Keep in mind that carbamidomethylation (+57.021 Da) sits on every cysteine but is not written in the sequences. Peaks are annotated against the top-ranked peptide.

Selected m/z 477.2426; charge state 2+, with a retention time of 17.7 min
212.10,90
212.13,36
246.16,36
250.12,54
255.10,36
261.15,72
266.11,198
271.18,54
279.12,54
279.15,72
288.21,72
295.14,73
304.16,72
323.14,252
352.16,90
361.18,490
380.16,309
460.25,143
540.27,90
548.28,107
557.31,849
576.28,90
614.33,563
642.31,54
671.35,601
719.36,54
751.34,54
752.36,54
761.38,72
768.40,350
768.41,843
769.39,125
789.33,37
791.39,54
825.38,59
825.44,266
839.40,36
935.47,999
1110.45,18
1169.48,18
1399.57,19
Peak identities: internal-GPG at 212.10, b3-NH3 at 266.11, y5^2+ at 279.15, y2 at 304.16, b4-NH3 at 323.14, y3 at 361.18, b5-NH3 at 380.16, y4 at 460.25, y5 at 557.31, b7-NH3 at 576.28, y6 at 614.33, y7 at 671.35, y8 at 768.40, y9 at 825.44
Top hit: QGPGGPVGER
Confidence: high
Modifications: none | Mass error: -2.1 ppm | Bond coverage: 8 of 9 | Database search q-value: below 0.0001 | Precursor neutral mass: 952.471 Da

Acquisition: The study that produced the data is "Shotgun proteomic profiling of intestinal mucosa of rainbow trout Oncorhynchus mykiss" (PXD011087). The sample was prepared from Oncorhynchus mykiss. Posterior intestinal mucosa scraped, pooled from 3 fish, lysed in urea/thiourea/CHAPS buffer, FASP digestion with trypsin/Lys-C, iRT peptides spiked; microflow C18 LC on TripleTOF 5600+, information-dependent acquisition (Top-40) for library, SWATH for quantification. Sample conditions: material: posterior intestinal mucosa; treatment: Yersinia ruckeri biotype 2 (A7959-11) bath exposure; time: 3 days post exposure; extract: FASP tryptic digest. Peptides were produced with trypsin as the protease. Analysis was carried out on TripleTOF 5600.